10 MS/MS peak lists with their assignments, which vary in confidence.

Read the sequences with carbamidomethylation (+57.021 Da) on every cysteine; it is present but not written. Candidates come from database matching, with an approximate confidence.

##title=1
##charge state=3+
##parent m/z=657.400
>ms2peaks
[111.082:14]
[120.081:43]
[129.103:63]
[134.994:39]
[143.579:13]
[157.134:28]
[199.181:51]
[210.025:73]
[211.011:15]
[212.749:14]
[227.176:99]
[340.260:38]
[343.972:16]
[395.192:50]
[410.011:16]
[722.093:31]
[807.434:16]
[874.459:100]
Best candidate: unknown

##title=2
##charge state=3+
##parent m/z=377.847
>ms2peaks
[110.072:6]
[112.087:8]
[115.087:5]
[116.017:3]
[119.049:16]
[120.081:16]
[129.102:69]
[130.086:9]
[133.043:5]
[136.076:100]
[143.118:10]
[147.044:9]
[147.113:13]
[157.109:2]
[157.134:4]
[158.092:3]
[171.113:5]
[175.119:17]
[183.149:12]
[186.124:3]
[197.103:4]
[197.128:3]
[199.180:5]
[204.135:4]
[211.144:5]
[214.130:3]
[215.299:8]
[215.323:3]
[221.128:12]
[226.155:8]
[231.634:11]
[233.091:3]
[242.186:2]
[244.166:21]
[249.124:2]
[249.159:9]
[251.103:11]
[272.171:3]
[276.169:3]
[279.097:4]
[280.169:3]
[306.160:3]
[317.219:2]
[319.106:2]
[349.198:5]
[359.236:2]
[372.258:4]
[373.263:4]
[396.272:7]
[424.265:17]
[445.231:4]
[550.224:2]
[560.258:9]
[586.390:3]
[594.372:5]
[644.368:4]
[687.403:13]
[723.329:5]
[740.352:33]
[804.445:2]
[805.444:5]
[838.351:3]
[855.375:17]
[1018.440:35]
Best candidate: LYDYDRMR
ID confidence: very likely, 95%
Chemical formula: C49H74N14O15S
Matched intensity: 42%
Taxon: Brachypodium distachyon
Order not shown by the fragments: Y4-D5
Ions assigned: 112.087 -> imm(R-NH3), 136.076 -> imm(Y), 157.109 -> y1-H2O+, 158.092 -> y1-NH3+, 175.119 -> y1+, 231.634 -> y3++, 249.159 -> a2+, 306.160 -> y2+, 445.231 -> y3-NH3+, 550.224 -> DYDR internal, 560.258 -> y4-NH3+, 723.329 -> y5-NH3+, 740.352 -> y5+, 838.351 -> y6-NH3+, 855.375 -> y6+, 1018.440 -> y7+

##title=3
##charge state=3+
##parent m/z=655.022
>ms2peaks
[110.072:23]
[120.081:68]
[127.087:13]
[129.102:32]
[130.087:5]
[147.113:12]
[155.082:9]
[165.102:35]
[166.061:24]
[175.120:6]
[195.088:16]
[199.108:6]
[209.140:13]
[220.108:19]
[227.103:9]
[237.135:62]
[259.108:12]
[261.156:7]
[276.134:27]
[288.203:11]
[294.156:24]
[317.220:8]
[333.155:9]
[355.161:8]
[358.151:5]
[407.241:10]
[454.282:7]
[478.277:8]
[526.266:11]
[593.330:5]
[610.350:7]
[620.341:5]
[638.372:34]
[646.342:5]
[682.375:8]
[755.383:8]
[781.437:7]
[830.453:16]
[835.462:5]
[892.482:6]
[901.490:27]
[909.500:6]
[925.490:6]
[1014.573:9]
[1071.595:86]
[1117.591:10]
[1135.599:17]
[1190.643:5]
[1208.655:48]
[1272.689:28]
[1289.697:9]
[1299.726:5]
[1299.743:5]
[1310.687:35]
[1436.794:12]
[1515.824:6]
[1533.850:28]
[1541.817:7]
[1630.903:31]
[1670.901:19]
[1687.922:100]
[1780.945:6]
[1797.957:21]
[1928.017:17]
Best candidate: not identified

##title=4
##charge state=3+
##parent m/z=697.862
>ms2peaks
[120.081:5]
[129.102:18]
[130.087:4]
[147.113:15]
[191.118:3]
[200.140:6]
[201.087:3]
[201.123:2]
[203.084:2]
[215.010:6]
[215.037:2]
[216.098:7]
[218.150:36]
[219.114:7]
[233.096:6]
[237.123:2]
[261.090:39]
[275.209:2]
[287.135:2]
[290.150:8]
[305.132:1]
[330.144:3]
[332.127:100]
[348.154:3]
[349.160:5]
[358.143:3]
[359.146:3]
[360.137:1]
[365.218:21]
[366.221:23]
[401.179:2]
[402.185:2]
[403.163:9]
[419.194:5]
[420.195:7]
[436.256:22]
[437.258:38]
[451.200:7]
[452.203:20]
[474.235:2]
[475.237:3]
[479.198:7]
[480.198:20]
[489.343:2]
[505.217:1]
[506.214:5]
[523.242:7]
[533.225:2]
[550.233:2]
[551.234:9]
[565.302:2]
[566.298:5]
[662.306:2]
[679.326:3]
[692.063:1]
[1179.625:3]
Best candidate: no peptide assigned

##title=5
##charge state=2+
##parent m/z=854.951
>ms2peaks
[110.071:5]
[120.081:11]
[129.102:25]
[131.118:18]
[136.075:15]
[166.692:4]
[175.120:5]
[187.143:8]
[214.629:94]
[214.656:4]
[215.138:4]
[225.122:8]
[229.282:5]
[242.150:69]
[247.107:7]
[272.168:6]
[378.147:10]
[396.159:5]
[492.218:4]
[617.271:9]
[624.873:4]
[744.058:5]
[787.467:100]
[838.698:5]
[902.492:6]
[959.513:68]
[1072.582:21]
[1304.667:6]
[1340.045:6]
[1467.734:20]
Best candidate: no peptide assigned

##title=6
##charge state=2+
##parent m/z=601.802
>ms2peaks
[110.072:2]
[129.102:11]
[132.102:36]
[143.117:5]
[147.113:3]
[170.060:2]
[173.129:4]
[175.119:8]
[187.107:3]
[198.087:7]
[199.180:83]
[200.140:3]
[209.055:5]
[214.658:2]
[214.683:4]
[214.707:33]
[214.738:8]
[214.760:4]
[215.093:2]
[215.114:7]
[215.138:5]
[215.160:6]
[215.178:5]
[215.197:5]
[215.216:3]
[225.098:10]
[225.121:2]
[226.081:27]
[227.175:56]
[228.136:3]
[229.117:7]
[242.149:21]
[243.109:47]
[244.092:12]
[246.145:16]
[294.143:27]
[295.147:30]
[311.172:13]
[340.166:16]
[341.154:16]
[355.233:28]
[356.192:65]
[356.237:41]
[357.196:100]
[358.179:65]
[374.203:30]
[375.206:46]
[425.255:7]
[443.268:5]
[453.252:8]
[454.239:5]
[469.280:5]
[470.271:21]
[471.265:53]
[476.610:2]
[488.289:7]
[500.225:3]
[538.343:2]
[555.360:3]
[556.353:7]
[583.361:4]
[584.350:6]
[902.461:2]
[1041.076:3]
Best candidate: unknown

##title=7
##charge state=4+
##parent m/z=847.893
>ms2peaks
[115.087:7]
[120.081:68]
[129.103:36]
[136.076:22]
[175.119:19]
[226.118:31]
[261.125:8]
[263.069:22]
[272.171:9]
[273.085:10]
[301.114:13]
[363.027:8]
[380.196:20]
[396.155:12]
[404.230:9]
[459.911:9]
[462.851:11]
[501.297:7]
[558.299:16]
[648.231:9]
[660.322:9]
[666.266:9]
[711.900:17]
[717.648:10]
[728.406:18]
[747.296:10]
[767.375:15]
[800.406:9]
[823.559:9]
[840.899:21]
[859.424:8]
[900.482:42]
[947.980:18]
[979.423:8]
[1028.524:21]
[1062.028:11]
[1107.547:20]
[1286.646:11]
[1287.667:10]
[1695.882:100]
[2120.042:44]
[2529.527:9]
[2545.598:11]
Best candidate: unidentified

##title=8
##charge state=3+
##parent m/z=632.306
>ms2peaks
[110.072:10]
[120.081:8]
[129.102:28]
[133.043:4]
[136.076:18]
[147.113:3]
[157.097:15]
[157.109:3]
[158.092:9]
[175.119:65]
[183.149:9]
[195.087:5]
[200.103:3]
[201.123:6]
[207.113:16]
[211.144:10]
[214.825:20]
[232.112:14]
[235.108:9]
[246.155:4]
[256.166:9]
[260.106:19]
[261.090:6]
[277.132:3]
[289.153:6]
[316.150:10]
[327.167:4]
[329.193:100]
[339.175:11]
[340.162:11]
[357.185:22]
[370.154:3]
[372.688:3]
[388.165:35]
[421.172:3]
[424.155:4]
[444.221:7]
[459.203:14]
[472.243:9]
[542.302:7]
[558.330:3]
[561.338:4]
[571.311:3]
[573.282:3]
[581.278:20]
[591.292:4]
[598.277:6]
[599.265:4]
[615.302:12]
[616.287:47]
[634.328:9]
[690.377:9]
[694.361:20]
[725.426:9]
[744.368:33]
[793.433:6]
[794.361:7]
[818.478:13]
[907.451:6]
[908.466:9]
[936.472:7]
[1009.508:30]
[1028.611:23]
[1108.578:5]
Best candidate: unassigned

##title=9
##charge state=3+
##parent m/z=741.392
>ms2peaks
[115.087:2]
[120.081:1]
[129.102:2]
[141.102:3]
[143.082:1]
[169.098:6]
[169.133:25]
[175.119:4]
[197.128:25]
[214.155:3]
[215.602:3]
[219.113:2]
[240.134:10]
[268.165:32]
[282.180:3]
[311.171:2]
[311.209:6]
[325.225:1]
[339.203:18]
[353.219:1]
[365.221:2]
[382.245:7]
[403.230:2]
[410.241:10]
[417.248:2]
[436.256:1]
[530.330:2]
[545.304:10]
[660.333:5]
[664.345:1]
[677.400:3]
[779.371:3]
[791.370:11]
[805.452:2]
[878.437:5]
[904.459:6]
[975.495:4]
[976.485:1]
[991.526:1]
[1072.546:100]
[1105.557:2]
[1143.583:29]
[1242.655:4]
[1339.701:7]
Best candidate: VYGAFRM[Oxidation]YVKVLLMWDSK
ID confidence: toss-up, 55%
Next best: something else (toss-up, 45%)
Ions assigned: 120.081 -> imm(F), 129.102 -> y1-H2O+, 779.371 -> y6+, 991.526 -> y8+

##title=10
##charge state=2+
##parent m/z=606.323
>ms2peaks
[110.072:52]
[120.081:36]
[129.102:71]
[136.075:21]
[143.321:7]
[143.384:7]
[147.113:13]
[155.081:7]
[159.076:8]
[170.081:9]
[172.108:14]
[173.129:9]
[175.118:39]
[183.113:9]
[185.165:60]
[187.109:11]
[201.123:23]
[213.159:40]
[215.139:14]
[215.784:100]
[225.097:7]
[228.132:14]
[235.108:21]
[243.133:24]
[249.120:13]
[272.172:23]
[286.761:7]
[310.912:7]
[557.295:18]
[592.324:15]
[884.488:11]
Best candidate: not identified

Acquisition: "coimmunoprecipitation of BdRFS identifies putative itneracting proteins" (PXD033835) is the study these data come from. The biological material was derived from Brachypodium distachyon. Digestion: trypsin. Data acquired on Q Exactive HF. Charge deconvolution was applied to those fragments whose charge was readable.